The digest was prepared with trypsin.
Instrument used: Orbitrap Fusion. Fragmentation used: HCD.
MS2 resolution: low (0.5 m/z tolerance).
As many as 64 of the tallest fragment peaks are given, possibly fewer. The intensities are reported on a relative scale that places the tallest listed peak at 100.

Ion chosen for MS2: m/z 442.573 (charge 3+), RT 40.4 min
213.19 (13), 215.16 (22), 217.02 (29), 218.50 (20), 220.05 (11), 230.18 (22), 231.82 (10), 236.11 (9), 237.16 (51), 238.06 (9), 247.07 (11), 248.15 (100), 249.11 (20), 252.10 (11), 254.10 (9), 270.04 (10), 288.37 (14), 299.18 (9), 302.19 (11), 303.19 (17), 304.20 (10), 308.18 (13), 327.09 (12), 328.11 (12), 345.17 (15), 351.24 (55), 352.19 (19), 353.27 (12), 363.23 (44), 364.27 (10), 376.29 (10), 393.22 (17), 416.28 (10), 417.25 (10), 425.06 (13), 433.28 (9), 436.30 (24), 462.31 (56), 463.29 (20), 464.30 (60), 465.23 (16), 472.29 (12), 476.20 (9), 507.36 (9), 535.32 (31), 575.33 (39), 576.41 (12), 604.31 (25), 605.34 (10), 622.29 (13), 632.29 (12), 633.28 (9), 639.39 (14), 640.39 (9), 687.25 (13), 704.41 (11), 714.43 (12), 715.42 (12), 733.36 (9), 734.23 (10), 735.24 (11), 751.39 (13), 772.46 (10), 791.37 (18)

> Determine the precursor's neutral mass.
1324.697 Da, found by subtracting 1.00728 from the m/z and multiplying the difference by 3.

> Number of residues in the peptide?
The peptide is 12 residues long.

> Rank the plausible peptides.
1) VHNLASEIVDTK (secure)

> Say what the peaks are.
230.18 y2-H2O
237.16 b2
248.15 y2
345.17 y3-H2O
351.24 b3
352.19 b3 isotope
363.23 y3
364.27 y3 isotope
376.29 b7++
462.31 y4
463.29 y4 isotope
464.30 b4
465.23 b4 isotope
535.32 b5
575.33 y5
576.41 y5 isotope
622.29 b6
704.41 y6
751.39 b7
791.37 y7

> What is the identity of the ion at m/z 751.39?
m/z 751.39, ion b7, the first 7 residues (VHNLASE), charge 1+.